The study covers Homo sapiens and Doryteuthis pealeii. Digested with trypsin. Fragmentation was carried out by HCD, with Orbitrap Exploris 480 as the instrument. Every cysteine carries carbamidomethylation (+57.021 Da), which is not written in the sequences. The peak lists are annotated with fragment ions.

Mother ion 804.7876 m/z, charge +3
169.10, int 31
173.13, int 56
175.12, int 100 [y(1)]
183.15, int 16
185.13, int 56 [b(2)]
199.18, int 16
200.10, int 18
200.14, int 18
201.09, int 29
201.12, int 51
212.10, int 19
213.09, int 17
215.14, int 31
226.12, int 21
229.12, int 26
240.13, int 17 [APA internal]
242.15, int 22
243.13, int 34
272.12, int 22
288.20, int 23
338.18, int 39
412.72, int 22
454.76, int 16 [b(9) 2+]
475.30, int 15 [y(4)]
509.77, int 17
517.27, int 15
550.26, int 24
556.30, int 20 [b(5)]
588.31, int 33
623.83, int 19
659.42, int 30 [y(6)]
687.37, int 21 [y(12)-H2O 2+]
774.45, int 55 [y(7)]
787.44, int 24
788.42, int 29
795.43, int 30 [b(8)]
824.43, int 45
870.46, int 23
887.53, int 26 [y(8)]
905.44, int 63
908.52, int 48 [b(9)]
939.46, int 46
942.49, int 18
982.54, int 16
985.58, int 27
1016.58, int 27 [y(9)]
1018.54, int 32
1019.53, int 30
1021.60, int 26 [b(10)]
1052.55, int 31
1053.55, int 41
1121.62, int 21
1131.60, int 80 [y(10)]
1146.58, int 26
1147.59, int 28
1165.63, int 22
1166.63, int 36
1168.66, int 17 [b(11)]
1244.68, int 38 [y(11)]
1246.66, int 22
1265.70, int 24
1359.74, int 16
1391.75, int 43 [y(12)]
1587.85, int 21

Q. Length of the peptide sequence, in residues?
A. Peptide length = 22 residues.

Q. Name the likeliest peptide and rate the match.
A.
1. LAKENAPAIIFIDEIDAIATKR | 99%

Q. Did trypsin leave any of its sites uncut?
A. Cleavage was missed after K3 and K21, for a total of 2.

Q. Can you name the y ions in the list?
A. y1, y4, y6, y7, y8, y9, y10, y11 and y12.

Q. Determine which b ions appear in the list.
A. b2, b5, b8, b9, b10 and b11.